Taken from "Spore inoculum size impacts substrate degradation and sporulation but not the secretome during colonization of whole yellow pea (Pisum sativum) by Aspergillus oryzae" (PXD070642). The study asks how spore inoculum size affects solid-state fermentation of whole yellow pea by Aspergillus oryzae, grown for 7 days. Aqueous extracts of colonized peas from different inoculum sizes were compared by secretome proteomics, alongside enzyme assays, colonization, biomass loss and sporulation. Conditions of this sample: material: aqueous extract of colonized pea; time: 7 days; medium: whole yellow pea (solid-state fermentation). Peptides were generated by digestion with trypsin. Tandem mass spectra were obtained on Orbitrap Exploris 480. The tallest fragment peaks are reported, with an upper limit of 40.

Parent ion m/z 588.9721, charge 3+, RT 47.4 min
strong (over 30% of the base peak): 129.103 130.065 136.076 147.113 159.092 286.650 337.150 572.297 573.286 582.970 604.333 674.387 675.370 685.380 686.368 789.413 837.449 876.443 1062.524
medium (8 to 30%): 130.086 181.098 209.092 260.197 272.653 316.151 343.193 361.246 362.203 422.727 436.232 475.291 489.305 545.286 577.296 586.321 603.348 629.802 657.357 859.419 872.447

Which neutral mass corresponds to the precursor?
1763.894 Da, i.e. (m/z − 1.00728) × 3.

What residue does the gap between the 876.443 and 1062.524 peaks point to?
Delta = 186.081; match: tryptophan (W) (residue mass 186.079).

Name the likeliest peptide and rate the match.
QPQVHLWSNADQTLK
Match confidence: almost certain

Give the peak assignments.
159.09,imm. W
876.44,y8
572.30,b5-H2O
573.29,b5-NH3
686.37,b6-NH3
147.11,y1
685.38,b6-H2O
286.65,b5-H2O^2+
337.15,b3-NH3
1062.52,y9
675.37,y6
789.41,y7
604.33,y5
582.97,precursor-H2O^3+
129.10,y1-H2O
209.09,b2-NH3
859.42,y8-NH3
130.09,y1-NH3
586.32,y5-H2O
489.31,y4
343.19,b6-H2O^2+
436.23,b7-H2O^2+
629.80,b11-H2O^2+
657.36,y6-H2O
872.45,b7-NH3
260.20,y2
361.25,y3